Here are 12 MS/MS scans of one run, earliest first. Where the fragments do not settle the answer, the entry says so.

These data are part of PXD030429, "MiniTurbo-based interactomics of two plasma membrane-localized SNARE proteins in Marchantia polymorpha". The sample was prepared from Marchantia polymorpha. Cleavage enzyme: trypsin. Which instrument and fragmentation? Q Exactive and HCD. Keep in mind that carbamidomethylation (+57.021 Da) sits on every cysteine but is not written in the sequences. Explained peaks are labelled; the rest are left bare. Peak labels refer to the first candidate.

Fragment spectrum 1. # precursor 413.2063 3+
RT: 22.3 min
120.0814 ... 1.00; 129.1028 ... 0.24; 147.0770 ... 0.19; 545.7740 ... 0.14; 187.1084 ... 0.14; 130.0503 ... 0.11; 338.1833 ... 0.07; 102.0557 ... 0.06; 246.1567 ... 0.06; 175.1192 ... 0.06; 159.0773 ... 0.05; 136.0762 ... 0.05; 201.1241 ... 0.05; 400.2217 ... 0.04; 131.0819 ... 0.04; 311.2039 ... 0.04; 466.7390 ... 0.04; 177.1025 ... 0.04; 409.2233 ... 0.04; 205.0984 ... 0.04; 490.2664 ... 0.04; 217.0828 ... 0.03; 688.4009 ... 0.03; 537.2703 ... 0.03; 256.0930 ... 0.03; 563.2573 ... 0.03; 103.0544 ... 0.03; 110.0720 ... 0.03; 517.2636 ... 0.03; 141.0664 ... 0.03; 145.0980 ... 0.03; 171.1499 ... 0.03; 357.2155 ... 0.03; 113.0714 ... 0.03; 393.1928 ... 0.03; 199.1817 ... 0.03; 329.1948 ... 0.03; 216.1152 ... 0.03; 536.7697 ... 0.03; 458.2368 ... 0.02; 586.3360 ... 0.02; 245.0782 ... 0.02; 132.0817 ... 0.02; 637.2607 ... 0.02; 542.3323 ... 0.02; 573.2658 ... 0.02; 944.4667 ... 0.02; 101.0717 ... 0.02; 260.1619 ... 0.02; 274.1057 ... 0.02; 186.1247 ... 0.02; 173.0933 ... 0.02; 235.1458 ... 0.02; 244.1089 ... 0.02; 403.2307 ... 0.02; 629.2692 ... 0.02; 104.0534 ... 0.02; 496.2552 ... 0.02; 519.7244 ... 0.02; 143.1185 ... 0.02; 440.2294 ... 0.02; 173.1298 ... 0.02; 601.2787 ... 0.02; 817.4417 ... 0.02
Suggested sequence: not identified

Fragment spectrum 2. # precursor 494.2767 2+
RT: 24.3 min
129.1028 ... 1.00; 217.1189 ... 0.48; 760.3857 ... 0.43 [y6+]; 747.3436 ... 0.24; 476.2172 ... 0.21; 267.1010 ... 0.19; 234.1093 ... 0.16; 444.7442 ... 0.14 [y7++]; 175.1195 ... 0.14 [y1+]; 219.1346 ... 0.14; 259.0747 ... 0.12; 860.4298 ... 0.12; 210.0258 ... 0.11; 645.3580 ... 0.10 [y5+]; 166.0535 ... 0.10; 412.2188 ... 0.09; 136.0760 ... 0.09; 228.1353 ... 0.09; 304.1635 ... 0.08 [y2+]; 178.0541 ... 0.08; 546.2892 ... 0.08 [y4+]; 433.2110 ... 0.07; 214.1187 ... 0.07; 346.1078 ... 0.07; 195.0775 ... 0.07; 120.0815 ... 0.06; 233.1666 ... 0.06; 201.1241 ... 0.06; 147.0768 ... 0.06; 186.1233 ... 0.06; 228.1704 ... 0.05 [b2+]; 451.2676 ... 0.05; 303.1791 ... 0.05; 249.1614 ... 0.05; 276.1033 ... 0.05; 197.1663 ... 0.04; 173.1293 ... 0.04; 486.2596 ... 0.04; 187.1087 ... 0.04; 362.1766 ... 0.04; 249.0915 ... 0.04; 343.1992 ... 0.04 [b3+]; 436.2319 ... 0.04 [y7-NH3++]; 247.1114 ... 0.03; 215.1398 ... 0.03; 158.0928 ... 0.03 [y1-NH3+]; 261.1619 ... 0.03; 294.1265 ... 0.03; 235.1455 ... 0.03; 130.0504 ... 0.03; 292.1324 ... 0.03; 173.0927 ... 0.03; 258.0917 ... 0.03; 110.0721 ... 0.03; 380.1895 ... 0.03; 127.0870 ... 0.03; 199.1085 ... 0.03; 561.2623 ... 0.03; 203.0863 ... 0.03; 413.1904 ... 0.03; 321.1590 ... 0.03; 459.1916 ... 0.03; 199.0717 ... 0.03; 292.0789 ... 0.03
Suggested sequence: VKDVLEER
Est. probability: 0.98
PTMs: none
Calculated mass: 986.5397 Da
Mass error: -0.8 ppm
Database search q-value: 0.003

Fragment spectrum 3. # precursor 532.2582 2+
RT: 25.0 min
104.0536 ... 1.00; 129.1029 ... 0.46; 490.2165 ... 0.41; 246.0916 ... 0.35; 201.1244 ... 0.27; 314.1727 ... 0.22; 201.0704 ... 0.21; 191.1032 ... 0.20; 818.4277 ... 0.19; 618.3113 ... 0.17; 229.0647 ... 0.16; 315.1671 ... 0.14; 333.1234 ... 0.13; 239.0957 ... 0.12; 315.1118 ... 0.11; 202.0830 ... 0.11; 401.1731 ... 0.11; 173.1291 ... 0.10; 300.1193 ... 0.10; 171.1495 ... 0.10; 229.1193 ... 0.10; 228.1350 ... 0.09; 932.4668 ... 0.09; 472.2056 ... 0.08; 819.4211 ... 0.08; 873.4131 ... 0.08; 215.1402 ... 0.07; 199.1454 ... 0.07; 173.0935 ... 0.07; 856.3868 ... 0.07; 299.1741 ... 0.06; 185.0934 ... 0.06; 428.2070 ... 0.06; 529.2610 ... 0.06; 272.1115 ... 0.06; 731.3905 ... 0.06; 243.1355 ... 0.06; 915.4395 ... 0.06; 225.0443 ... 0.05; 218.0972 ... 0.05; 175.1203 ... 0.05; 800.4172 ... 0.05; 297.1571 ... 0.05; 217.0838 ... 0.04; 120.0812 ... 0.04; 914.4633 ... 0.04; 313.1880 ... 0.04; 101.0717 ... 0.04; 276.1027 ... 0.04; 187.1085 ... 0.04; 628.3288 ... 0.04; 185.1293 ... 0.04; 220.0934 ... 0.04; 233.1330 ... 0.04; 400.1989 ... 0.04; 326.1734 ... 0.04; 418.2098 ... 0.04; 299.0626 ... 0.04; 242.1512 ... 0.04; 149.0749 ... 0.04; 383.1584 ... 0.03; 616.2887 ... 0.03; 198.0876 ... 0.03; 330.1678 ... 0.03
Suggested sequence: no confident match

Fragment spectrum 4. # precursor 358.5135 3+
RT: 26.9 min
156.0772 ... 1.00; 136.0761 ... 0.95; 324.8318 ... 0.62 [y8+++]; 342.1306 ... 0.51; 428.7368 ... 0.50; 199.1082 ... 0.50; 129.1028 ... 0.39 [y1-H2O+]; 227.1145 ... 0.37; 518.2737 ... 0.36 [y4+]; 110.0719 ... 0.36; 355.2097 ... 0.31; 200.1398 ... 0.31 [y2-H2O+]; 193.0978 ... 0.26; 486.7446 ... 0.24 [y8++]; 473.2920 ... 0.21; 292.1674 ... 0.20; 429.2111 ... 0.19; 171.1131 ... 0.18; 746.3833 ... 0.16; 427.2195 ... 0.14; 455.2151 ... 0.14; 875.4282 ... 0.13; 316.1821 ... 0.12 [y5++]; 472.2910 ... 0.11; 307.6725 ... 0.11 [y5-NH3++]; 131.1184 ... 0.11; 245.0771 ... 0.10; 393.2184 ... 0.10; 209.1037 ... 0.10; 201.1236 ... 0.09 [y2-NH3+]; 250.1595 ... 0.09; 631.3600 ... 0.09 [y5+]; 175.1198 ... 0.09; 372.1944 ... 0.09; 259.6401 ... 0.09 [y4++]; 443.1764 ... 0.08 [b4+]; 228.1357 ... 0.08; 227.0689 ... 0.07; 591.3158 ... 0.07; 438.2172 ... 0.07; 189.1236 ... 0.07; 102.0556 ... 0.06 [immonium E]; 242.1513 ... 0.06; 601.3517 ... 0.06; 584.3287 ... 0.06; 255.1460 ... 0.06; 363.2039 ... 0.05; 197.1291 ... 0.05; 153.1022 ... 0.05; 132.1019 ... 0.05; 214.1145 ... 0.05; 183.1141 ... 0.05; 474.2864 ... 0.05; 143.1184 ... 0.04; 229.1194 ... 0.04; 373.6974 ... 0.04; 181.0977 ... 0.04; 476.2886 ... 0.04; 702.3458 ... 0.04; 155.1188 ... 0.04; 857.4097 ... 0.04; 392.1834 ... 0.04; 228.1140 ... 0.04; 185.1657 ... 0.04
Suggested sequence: TEDPLNWAK
Est. probability: 0.30

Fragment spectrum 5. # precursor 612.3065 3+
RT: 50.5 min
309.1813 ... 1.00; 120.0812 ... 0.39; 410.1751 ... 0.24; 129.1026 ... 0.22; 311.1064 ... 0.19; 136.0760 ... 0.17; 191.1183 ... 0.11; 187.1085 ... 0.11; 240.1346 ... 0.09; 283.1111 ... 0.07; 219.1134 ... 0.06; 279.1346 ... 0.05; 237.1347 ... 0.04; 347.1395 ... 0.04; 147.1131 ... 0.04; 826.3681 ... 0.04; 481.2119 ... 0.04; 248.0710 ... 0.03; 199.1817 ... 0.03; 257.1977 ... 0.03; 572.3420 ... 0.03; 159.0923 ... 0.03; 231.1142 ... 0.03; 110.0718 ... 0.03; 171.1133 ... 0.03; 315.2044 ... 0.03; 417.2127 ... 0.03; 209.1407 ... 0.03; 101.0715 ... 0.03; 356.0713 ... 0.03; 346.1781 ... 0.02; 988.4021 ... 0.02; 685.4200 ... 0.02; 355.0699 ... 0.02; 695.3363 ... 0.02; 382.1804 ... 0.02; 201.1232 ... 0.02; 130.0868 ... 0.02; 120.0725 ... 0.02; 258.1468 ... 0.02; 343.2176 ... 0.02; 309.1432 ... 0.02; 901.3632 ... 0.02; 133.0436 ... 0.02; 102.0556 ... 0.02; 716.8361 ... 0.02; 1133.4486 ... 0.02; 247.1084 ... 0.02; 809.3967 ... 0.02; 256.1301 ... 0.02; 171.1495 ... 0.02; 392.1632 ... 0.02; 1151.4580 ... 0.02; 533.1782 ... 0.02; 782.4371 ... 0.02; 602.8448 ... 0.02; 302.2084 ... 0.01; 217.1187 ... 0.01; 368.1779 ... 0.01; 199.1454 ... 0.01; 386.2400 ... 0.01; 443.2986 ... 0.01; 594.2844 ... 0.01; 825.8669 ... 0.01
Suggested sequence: unknown

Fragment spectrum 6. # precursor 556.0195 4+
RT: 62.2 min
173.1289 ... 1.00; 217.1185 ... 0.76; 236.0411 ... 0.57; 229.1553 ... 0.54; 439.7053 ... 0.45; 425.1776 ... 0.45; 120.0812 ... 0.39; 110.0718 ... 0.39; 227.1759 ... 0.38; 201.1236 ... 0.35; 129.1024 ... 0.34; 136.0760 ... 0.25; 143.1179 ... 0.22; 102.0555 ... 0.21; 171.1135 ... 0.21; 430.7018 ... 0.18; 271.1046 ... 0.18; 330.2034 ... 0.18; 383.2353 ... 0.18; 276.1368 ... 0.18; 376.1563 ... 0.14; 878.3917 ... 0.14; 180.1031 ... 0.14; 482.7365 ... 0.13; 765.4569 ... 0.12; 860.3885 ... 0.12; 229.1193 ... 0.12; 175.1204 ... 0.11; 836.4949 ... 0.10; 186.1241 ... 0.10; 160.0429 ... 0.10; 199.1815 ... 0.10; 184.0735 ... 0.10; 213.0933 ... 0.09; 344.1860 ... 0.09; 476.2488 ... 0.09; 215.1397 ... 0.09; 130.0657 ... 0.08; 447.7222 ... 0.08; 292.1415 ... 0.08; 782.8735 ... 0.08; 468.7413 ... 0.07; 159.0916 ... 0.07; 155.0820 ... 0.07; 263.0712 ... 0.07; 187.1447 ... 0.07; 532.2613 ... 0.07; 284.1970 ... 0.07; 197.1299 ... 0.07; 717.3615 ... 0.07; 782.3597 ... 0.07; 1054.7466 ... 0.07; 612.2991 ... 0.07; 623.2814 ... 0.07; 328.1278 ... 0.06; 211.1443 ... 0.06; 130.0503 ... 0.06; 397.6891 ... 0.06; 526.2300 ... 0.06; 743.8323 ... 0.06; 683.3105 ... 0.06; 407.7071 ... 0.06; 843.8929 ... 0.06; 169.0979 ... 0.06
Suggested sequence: unknown

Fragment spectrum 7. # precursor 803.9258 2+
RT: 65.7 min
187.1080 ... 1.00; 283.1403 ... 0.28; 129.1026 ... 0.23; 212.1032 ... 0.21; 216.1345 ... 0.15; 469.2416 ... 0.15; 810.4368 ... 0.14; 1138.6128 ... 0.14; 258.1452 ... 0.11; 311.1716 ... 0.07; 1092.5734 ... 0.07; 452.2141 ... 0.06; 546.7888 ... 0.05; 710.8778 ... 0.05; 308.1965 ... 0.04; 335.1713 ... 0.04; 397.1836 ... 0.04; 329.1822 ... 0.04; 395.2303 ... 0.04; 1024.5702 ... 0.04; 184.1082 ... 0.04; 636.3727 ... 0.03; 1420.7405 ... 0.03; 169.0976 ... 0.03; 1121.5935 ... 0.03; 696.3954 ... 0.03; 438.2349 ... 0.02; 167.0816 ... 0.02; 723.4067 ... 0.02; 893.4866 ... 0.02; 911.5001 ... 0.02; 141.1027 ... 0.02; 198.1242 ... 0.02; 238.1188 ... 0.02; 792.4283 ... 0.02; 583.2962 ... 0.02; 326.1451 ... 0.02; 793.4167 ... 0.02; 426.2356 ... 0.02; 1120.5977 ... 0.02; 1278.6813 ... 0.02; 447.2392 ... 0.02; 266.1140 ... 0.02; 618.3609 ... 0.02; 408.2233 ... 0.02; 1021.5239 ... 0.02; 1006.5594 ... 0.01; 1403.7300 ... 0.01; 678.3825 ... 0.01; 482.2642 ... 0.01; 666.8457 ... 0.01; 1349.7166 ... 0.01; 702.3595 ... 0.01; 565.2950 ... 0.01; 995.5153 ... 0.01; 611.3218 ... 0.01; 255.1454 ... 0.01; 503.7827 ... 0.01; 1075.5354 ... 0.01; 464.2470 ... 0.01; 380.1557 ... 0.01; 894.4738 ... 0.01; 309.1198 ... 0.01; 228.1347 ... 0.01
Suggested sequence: no reliable match

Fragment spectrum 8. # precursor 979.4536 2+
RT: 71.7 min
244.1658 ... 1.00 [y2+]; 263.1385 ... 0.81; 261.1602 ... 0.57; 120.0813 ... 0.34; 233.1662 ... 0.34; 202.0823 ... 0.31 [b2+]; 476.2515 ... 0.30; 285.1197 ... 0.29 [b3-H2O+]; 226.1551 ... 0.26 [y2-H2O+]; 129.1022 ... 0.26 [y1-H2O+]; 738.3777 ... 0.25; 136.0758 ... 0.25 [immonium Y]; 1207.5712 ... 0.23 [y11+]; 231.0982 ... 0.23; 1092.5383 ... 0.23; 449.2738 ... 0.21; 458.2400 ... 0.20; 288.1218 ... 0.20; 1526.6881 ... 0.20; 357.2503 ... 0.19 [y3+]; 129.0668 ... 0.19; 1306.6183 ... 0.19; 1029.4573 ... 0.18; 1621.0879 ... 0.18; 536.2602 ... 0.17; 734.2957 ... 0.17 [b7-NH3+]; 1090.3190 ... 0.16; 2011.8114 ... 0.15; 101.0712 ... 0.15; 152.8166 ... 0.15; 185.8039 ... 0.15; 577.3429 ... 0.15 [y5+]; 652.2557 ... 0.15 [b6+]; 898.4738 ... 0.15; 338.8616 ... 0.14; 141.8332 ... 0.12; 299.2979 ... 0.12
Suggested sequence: NSTEGYVDGDTEIGYIPK
Est. probability: 0.90
PTMs: none
Calculated mass: 1956.8953 Da
Mass error: -1.3 ppm
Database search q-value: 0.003

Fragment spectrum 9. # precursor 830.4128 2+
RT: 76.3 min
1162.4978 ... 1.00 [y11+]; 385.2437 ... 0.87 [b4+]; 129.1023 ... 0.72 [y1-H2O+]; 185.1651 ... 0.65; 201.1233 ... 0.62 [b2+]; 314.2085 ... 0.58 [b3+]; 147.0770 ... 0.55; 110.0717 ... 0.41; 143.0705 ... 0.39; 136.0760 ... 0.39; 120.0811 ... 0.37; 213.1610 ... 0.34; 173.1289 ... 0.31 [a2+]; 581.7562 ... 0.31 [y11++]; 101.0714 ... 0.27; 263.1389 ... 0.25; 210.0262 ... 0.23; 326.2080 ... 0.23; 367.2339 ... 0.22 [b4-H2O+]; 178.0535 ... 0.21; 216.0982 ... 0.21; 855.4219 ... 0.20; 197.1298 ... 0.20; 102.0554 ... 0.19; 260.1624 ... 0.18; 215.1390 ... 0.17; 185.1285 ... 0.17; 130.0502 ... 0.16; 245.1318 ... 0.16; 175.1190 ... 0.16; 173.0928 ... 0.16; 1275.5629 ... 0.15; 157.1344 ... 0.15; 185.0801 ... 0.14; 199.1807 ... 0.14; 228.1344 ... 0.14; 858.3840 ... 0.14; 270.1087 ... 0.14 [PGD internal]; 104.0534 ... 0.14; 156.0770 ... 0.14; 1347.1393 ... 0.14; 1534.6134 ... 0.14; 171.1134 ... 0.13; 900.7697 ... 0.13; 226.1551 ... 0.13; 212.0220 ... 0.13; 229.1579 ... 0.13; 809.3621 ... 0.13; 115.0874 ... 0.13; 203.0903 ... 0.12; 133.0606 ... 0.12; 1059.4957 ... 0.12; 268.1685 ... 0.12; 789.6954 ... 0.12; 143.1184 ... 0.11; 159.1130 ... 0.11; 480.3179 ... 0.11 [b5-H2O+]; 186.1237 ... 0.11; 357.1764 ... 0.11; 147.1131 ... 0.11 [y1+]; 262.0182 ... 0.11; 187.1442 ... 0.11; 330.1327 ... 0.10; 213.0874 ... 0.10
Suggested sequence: TVLAIPGDASDDTWAK
Est. probability: 0.75

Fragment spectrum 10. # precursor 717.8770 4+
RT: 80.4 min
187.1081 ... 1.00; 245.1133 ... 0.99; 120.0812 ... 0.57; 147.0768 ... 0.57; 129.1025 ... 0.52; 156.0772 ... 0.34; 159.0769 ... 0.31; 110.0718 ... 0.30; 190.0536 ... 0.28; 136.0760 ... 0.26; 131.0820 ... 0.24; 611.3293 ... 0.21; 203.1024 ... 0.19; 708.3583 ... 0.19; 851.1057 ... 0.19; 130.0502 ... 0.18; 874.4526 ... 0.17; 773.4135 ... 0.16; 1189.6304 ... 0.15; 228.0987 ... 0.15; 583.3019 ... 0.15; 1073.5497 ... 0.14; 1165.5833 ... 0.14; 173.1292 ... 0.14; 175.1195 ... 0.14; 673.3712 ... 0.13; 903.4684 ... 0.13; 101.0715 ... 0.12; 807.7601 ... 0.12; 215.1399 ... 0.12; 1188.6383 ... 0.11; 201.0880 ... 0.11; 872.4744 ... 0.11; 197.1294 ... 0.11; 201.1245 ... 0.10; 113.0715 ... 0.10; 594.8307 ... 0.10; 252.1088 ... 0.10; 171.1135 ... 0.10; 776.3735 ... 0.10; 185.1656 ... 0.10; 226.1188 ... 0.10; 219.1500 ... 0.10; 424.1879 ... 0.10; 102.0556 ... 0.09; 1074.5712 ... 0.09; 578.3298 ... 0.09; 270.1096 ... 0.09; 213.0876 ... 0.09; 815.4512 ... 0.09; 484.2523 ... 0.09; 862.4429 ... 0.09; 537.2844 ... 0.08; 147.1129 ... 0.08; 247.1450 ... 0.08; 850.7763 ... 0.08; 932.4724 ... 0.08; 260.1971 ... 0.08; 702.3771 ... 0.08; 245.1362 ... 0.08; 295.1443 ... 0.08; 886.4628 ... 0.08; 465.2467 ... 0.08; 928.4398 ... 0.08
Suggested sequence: no confident match

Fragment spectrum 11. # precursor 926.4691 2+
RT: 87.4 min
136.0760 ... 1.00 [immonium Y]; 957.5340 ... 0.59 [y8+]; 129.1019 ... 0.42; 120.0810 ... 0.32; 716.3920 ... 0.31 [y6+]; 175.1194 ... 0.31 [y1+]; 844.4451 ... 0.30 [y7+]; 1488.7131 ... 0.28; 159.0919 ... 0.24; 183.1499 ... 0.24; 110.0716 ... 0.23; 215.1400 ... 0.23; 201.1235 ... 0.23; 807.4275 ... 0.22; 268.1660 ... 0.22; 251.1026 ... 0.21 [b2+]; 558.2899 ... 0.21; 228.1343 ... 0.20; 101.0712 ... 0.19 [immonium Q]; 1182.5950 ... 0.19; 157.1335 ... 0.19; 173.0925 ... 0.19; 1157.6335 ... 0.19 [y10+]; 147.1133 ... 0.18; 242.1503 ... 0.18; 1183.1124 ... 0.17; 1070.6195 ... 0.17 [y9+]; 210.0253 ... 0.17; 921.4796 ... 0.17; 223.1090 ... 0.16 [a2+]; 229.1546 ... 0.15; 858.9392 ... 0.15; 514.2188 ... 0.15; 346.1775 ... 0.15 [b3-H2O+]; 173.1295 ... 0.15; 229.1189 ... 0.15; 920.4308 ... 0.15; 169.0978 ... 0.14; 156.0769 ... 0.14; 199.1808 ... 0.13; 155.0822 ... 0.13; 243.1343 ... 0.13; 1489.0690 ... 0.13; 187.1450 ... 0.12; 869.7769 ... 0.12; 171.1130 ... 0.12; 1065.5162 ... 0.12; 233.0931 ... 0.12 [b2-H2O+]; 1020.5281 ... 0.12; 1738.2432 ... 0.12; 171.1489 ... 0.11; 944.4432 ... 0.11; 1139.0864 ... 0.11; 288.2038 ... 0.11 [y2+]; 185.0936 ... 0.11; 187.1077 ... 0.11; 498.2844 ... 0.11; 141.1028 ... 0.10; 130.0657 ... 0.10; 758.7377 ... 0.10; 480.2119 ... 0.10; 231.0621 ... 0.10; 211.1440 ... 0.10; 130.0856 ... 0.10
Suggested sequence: YSIDDTSLLQADEILR
Est. probability: 0.99
PTMs: none
Calculated mass: 1850.9262 Da
Mass error: -1.4 ppm
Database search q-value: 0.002

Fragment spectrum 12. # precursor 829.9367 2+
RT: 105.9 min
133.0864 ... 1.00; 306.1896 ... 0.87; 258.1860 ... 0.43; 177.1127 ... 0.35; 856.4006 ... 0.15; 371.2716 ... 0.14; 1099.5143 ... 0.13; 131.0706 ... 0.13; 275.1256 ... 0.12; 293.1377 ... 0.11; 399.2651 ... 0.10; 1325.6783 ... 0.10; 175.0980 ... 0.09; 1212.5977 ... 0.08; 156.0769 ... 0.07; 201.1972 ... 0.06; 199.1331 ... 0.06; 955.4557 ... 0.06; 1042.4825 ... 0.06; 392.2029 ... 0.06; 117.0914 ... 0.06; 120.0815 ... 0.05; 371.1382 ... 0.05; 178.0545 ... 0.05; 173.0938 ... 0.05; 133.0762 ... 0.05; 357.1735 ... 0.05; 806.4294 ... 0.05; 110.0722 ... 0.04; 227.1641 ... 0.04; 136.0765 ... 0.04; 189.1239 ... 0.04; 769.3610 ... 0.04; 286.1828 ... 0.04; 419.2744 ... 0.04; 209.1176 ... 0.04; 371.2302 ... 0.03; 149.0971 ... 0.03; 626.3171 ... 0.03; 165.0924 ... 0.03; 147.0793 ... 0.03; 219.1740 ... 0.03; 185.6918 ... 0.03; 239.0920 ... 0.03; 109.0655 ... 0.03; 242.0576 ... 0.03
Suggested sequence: not identified